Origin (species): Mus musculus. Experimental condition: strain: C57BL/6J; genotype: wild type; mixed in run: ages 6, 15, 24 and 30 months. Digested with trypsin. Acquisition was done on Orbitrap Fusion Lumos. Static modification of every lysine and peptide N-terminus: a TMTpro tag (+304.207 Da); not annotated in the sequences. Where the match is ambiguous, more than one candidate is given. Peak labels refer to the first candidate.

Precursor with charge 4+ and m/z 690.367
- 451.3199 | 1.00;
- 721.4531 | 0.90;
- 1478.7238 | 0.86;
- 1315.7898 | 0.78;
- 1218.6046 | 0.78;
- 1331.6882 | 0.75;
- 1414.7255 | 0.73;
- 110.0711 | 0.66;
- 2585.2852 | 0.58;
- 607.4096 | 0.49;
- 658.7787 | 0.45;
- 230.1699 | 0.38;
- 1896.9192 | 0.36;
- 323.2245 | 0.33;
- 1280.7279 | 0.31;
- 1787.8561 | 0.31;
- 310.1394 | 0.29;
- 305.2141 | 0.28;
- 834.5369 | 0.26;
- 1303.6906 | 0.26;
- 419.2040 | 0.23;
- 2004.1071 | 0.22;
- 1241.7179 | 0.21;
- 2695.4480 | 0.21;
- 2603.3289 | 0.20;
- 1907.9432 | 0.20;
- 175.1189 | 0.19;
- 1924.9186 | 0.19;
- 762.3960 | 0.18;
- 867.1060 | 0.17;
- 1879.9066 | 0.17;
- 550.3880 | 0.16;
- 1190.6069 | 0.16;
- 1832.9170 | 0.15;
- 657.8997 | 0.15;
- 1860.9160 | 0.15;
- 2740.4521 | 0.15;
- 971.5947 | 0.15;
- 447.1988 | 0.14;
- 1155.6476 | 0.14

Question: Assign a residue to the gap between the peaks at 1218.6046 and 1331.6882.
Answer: The distance between the peaks is 113.0836, which fits the residue mass of leucine or isoleucine (L/I), 113.0841.

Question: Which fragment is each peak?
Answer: 451.3199 is y1; 721.4531 is y4; 1478.7238 is b10; 1218.6046 is b8; 1331.6882 is b9; 1414.7255 is b10-CH4SO; 110.0711 is imm(H); 607.4096 is y3; 1896.9192 is a14; 1280.7279 is y9; 1787.8561 is b13; 310.1394 is internal PPD; 305.2141 is tag ion; 834.5369 is y5; 1303.6906 is a9; 1924.9186 is b14; 550.3880 is y2; 1190.6069 is a8; 1860.9160 is b14-CH4SO; 971.5947 is y6; 447.1988 is internal PPDH

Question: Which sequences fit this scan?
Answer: AANREENEIM[Oxidation]PPDHLNGVK - confident

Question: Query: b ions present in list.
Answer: b8, b9, b10, b13 and b14.